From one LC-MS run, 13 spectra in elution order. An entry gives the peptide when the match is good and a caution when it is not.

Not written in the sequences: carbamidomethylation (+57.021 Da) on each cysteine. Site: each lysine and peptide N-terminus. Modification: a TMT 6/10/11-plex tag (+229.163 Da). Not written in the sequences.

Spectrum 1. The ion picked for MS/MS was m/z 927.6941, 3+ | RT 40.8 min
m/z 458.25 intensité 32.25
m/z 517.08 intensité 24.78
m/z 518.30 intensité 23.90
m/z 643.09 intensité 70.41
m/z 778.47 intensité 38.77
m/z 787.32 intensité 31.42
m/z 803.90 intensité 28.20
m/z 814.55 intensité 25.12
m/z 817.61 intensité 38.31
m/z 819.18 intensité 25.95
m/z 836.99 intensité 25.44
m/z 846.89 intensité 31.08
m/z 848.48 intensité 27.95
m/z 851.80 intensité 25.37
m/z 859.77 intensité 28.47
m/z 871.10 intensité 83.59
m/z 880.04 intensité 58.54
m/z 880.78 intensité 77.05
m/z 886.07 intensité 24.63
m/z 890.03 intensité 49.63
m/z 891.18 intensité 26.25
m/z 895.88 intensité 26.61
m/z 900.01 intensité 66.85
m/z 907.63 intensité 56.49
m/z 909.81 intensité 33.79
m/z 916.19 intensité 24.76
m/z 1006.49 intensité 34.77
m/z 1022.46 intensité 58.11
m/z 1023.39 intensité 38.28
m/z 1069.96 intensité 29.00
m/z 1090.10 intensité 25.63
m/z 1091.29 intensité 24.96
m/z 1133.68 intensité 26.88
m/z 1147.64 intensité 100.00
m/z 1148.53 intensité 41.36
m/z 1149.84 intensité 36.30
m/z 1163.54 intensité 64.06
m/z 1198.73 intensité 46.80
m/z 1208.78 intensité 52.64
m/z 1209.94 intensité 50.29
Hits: none found

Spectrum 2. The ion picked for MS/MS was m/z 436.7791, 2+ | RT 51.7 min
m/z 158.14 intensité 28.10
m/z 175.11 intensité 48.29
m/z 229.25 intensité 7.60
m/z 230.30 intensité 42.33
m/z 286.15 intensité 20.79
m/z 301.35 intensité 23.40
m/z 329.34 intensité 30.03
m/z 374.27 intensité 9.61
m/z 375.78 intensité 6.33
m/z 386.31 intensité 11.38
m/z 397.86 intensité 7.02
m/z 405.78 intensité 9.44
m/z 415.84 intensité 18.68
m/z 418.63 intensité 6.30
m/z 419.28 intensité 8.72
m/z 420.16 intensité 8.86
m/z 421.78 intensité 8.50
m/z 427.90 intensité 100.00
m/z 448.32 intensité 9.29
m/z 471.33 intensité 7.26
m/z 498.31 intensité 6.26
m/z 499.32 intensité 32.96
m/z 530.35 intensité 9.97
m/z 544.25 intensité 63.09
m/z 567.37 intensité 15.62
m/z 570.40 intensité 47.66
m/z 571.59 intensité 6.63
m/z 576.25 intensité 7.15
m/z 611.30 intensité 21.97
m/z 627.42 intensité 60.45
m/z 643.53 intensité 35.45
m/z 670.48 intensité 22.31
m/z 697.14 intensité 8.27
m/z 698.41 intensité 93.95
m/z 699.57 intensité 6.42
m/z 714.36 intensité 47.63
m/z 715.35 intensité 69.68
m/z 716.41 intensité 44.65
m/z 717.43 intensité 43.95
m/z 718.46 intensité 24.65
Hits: {"VGLAGAR": "85%"}
Modifications: only the fixed ones
Labelled peaks: y(1)-NH3 at 158.14 | y(1) at 175.11 | y(2)-NH3 at 229.25 | y(3)-NH3 at 286.15 | a(1) at 301.35 | b(1) at 329.34 | y(4) at 374.27 | b(2) at 386.31 | precursor-H2O 2+ at 427.90 | a(3) at 471.33 | b(3) at 499.32 | y(6) at 544.25 | b(4) at 570.40 | b(4) isotope at 571.59 | b(5) at 627.42 | a(6) at 670.48 | b(6) at 698.41 | b(6) isotope at 699.57

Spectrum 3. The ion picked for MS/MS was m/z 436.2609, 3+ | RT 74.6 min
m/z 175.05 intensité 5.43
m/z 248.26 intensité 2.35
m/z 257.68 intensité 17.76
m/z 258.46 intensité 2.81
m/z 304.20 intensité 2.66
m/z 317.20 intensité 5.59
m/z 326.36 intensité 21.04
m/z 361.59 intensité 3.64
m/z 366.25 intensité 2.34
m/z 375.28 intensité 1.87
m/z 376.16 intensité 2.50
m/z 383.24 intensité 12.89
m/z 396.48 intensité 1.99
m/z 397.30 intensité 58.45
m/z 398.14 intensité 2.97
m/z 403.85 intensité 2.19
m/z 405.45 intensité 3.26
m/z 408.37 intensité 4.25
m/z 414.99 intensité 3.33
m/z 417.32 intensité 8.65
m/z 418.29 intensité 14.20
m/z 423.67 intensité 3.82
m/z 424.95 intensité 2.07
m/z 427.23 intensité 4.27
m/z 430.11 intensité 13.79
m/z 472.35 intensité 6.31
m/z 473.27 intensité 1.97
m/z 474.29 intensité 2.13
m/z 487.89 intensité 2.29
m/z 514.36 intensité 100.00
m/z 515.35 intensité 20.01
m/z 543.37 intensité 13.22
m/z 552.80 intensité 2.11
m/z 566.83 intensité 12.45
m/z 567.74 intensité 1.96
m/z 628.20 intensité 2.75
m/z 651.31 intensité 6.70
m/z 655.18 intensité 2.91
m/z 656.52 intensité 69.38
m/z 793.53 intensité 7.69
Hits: {"LEAIHPLER": "98%"}
Modifications: only the fixed ones
Labelled peaks: y(1) at 175.05 | y(4) 2+ at 257.68 | y(2) at 304.20 | y(5) 2+ at 326.36 | b(5) 2+ at 397.30 | y(3) at 417.32 | y(7) 2+ at 418.29 | b(2) at 472.35 | b(2) isotope at 473.27 | y(4) at 514.36 | b(3) at 543.37 | b(8) 2+ at 566.83 | y(5) at 651.31 | b(4) at 656.52 | b(5) at 793.53

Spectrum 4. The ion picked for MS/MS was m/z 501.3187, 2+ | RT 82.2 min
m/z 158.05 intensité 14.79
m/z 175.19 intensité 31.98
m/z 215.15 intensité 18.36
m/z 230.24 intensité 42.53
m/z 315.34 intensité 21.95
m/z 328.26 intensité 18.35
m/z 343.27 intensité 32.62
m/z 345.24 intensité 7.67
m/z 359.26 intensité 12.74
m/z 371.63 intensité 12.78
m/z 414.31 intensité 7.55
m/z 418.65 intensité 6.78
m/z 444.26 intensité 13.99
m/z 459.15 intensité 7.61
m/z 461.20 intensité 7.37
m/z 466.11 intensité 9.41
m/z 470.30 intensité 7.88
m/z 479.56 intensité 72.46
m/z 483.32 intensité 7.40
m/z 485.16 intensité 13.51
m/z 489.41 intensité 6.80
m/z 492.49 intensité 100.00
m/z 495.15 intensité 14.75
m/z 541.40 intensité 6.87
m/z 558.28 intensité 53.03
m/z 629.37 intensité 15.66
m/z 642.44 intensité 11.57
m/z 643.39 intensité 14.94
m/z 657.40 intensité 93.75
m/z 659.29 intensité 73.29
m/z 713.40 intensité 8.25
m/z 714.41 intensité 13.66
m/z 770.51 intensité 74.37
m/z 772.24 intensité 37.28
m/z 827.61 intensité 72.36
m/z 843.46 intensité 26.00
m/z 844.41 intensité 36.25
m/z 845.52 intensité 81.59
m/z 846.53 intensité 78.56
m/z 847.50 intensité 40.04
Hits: {"LTNVLGR": "90%"}
Modifications: only the fixed ones
Labelled peaks: y(1)-NH3 at 158.05 | y(1) at 175.19 | y(2)-NH3 at 215.15 | a(1) at 315.34 | y(3)-NH3 at 328.26 | b(1) at 343.27 | y(3) at 345.24 | b(2) or y(4) at 444.26 | precursor-H2O 2+ at 492.49 | b(3)-NH3 at 541.40 | y(5) or b(3) at 558.28 | a(4) at 629.37 | b(4) at 657.40 | y(6) at 659.29 | b(5) at 770.51 | b(6) at 827.61

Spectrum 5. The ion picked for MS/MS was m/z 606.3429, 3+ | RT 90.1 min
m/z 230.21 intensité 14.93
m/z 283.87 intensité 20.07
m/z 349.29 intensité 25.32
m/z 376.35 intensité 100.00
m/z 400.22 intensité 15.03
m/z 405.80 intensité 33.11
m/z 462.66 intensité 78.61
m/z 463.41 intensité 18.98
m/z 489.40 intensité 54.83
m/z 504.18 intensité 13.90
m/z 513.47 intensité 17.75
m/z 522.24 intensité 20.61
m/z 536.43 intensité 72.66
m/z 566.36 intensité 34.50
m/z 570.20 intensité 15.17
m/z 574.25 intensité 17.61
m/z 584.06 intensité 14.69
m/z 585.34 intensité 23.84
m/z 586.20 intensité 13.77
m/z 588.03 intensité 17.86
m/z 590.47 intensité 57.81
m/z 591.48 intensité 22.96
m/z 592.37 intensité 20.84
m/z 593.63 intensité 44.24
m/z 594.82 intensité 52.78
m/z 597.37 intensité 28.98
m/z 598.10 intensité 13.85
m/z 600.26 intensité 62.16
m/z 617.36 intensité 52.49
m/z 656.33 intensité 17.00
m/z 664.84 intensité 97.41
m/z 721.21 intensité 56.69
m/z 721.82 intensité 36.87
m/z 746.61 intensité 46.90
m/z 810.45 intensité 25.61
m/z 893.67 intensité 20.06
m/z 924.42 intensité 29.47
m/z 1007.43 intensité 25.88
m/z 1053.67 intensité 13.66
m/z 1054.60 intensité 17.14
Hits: no peptide assigned

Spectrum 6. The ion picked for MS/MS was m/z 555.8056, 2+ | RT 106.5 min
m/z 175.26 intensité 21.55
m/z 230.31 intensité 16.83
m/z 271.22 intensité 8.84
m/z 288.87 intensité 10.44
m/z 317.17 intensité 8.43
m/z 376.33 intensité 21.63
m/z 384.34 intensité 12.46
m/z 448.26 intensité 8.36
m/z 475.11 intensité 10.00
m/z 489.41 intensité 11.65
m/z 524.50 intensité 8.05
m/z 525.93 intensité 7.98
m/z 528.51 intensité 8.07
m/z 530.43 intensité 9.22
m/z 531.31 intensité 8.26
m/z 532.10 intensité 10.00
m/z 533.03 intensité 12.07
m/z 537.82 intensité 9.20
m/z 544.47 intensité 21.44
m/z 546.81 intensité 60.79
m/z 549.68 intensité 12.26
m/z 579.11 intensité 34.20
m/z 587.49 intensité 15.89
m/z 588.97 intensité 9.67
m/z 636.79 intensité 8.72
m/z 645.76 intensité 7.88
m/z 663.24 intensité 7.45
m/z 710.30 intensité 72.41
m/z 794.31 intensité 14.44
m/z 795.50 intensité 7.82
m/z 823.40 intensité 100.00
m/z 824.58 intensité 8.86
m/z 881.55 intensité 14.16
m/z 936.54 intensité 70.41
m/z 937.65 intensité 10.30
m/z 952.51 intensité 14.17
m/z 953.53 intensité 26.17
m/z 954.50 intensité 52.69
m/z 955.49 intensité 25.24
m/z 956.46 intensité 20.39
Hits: {"SMMMLLR": "95%"}
Modifications: only the fixed ones
Labelled peaks: y(1) at 175.26 | y(2)-NH3 at 271.22 | b(1) at 317.17 | y(3)-NH3 at 384.34 | b(2) at 448.26 | y(4) at 532.10 | precursor-H2O 2+ at 546.81 | b(3) at 579.11 | y(5) at 663.24 | b(4) at 710.30 | y(6) at 794.31 | y(6) isotope at 795.50 | b(5) at 823.40 | b(5) isotope at 824.58 | b(6) at 936.54 | b(6) isotope at 937.65

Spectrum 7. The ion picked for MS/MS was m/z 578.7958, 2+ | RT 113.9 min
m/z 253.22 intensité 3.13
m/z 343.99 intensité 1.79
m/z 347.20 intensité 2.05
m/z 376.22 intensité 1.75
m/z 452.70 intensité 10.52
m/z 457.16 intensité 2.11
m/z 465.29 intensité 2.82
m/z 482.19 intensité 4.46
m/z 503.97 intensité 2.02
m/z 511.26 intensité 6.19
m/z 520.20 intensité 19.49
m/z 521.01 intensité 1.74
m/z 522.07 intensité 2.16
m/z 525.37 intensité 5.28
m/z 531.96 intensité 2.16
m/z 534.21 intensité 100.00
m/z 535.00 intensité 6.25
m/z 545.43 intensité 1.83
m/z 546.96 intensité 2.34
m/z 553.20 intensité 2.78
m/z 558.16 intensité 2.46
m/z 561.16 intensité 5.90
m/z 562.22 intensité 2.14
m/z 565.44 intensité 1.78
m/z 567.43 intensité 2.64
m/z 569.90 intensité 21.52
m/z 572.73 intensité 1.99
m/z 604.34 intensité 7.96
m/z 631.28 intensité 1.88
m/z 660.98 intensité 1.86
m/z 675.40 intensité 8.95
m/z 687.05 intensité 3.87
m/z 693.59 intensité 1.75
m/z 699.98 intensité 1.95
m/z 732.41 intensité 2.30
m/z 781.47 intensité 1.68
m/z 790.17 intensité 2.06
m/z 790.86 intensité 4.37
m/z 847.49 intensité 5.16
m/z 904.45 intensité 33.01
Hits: unidentified

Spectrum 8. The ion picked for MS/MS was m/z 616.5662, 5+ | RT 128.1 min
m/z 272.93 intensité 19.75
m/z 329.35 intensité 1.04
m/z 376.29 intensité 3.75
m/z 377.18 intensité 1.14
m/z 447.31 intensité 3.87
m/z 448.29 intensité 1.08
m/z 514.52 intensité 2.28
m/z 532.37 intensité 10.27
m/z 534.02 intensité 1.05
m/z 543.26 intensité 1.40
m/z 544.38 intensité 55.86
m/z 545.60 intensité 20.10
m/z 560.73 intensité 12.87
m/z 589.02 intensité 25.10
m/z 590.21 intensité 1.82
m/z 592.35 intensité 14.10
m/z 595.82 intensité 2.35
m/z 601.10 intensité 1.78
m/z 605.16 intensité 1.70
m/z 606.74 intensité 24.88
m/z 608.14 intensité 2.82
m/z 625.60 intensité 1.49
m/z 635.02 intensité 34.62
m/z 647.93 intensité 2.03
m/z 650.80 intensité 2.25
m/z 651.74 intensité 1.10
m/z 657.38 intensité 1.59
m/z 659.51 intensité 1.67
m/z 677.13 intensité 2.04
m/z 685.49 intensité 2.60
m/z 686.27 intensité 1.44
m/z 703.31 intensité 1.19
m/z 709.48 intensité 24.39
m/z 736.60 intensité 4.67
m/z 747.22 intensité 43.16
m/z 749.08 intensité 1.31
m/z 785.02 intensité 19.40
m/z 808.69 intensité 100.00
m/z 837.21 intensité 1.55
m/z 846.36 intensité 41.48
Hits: {"AYPSIHACPDKIELAIIAIPAK": "90%"}
Modifications: only the fixed ones
Labelled peaks: y(3) 2+ at 272.93 | y(1) at 376.29 | y(1) isotope at 377.18 | y(2) at 447.31 | y(2) isotope at 448.29 | y(3) at 544.38 | b(13) 3+ at 647.93 | y(14) 3+ at 650.80 | b(14) 3+ at 685.49 | b(15) 3+ at 709.48 | b(16) 3+ at 747.22

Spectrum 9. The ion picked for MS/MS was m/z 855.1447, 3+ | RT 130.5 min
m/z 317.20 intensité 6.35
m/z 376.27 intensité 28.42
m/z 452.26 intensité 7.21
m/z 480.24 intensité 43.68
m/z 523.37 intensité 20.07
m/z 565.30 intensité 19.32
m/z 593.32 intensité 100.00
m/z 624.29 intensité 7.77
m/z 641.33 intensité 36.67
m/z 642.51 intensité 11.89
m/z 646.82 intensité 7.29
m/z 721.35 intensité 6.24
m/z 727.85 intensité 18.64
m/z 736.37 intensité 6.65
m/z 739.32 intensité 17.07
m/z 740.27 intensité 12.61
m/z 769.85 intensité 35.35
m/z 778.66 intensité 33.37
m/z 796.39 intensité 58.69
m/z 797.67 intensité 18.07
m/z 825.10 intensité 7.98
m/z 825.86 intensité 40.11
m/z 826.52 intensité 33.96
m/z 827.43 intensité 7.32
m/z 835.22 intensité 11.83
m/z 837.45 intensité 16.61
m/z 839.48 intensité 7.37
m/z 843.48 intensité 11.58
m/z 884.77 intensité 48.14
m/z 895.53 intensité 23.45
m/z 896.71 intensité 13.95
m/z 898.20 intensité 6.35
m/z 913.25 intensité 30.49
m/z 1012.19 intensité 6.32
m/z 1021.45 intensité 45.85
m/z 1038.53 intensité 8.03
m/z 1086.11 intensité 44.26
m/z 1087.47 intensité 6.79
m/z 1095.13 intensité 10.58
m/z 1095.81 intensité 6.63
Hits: none found

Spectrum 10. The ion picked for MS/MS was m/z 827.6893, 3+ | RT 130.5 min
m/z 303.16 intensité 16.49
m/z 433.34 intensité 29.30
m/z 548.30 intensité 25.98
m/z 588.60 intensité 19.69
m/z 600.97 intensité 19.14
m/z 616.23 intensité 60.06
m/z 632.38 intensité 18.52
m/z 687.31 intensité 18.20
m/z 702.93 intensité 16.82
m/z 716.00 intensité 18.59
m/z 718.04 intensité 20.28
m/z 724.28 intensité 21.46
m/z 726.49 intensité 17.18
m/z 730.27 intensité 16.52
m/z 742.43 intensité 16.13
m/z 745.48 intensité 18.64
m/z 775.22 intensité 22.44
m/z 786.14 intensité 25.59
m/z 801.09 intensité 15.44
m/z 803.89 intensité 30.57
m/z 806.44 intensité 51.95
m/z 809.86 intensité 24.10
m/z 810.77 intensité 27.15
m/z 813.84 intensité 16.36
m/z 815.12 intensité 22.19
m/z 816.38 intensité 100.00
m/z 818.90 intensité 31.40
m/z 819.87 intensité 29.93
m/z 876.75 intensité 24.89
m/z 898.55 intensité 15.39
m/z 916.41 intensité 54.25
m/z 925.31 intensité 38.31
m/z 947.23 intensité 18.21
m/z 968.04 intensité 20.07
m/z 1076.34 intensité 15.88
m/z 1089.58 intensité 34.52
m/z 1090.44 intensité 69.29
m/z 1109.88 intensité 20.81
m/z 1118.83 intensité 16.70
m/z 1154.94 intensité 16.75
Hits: {"MEDGLCCYFEACADNIGAR": "90%"}
Modifications: only the fixed ones
Labelled peaks: y(3) at 303.16 | b(5) at 775.22 | y(10) at 1076.34 | b(16) 2+ at 1090.44 | b(17) 2+ at 1118.83

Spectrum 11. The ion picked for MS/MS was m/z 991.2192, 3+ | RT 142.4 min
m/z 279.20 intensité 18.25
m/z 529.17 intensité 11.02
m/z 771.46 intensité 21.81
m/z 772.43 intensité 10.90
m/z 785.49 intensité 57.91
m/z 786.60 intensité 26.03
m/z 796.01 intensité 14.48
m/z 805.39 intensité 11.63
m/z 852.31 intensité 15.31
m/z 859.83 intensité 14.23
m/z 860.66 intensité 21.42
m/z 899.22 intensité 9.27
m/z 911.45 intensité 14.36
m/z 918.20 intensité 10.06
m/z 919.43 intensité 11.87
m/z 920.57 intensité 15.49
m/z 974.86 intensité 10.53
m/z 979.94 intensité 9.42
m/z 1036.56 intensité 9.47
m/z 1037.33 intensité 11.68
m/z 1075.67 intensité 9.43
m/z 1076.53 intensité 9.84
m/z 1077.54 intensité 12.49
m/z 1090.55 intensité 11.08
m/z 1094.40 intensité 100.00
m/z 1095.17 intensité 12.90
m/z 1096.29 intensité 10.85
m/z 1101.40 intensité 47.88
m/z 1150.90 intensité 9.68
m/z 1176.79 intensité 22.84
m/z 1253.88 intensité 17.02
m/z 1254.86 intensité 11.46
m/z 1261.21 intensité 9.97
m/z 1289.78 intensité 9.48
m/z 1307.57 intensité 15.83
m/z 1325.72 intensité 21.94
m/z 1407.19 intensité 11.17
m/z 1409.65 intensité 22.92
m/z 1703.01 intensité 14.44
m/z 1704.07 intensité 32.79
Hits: {"EVALEWRPVPLGAAPAGAGDLPGFPVR": "80%"}
Labelled peaks: b(3) at 529.17 | b(5) at 771.46 | b(5) isotope at 772.43 | y(7) at 785.49 | y(7) isotope at 786.60 | b(14) 2+ at 859.83 | b(19) 2+ at 1036.56 | b(20) 2+ at 1094.40 | y(22) 2+ at 1101.40 | b(21) 2+ at 1150.90 | y(13) at 1253.88 | y(13) isotope at 1254.86 | y(26) 2+ at 1307.57

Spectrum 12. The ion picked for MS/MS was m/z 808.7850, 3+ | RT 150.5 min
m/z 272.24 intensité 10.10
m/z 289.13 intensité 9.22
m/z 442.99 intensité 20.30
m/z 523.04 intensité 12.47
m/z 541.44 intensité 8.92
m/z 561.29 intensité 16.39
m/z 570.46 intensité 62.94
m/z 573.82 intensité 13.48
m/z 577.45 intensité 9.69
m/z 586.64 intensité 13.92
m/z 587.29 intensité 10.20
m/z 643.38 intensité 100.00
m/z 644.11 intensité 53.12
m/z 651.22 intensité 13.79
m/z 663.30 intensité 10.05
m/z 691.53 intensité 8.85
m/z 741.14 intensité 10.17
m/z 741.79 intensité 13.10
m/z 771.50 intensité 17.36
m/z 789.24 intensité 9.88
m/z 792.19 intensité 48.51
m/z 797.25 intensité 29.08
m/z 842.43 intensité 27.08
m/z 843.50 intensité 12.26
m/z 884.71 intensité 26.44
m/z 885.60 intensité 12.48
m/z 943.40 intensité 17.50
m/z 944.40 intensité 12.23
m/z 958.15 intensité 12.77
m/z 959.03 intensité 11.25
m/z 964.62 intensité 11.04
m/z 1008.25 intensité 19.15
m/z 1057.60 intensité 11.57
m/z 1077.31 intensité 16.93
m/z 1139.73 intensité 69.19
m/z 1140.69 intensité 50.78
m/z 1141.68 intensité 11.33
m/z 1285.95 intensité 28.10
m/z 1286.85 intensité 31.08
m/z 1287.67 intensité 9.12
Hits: {"LTLTLICQLPVTPTDADAPR": "90%"}
Modifications: only the fixed ones
Labelled peaks: y(2) at 272.24 | b(6) 2+ at 442.99 | b(7) 2+ at 523.04 | y(11)-H2O 2+ at 561.29 | y(11) 2+ at 570.46 | b(9) 2+ at 643.38 | y(6) at 644.11 | b(11) 2+ at 741.79 | b(5) at 771.50 | b(12) 2+ at 792.19 | y(8) at 842.43 | y(8) isotope at 843.50 | b(6) at 884.71 | b(6) isotope at 885.60 | y(9) at 943.40 | y(9) isotope at 944.40 | b(18) 2+ at 1077.31 | y(11) at 1139.73 | y(11) isotope at 1140.69 | b(9) at 1285.95

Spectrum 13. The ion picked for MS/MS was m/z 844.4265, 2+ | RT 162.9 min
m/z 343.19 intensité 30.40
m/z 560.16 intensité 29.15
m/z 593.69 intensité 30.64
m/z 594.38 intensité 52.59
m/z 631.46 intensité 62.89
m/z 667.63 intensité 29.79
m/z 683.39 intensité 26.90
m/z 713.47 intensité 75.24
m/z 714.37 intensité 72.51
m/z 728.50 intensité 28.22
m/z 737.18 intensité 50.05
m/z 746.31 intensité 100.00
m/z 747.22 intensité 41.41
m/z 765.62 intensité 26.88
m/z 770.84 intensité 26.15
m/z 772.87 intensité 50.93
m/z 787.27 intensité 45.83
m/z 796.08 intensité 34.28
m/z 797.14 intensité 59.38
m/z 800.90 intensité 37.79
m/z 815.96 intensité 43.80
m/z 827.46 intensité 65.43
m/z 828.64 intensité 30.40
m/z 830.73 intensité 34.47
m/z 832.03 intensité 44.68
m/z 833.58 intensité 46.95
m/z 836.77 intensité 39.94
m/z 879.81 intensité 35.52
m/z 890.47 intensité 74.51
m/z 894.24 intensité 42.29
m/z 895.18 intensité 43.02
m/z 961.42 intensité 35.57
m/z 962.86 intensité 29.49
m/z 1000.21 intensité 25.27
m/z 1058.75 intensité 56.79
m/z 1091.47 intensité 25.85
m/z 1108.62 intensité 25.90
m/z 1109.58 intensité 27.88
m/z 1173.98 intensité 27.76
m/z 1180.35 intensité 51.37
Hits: no reliable match

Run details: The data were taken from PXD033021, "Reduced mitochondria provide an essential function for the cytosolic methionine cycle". Sample organism: Paratrimastix pyriformis. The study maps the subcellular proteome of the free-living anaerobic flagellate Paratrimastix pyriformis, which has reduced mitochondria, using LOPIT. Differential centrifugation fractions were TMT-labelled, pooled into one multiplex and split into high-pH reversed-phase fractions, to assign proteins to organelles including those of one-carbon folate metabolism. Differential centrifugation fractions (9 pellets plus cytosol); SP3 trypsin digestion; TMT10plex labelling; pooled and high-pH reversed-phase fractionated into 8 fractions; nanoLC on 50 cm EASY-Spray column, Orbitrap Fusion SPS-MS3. Recorded for this sample: material: cells; tmt channels: differential centrifugation subcellular fractions (LOPIT). The digestion used trypsin. Precursors were fragmented using CID; instrument: Orbitrap Fusion. Fragment tolerance: 0.5 m/z.